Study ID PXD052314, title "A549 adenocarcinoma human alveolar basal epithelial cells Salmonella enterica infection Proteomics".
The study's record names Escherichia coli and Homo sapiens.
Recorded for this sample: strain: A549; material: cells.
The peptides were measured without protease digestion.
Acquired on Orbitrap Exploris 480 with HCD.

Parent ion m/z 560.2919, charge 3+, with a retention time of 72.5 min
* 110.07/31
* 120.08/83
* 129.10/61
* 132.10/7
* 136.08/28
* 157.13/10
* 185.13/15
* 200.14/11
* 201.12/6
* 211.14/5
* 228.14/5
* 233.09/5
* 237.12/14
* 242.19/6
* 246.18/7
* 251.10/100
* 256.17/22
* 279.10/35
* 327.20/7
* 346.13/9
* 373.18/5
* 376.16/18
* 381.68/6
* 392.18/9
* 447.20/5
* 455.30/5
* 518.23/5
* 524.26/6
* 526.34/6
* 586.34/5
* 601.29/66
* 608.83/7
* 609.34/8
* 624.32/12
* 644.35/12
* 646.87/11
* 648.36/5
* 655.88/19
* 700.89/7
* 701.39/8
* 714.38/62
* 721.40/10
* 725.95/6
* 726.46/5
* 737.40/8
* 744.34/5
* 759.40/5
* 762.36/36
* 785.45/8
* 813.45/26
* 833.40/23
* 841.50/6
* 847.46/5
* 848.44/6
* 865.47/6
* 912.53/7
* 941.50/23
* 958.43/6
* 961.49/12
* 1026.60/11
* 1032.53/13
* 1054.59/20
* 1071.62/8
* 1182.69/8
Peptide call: DYLAALAKAPFAAHGY
Posterior probability: 0.99
Modifications: none
Monoisotopic mass: 1677.8515 Da
Mass error: +1.4 ppm
Share of listed intensity explained: 50%
Bond coverage: 9 of 15
Species: Homo sapiens
Observed mass: 1677.854 Da
Order taken from the database: D1-Y2, A5-L6, P10-A12, H14-Y16
Labelled peaks: {"110.07": "imm H", "120.08": "imm F", "136.08": "imm Y", "157.13": "internal-LA-CO", "185.13": "internal-LA", "200.14": "internal-AK", "251.10": "a2", "256.17": "internal-LAA", "279.10": "b2", "327.20": "internal-AALA", "376.16": "y3", "381.68": "y7++", "392.18": "b3", "447.20": "y4", "524.26": "internal-PFAAH", "608.83": "y12++", "644.35": "y13++", "700.89": "y14++", "701.39": "y14++ iso1", "762.36": "y7", "833.40": "y8", "961.49": "y9", "1032.53": "y10"}
Probably co-isolated: RSEIDLVQIKQMFA, 3+, precursor 559.97. Ions: y2 237.12, b3 373.18, b5 601.29, y5 624.32, b6 714.38, y6 737.40, b7 813.45, y7 865.47, b8 941.50, b9 1054.59, b10 1182.69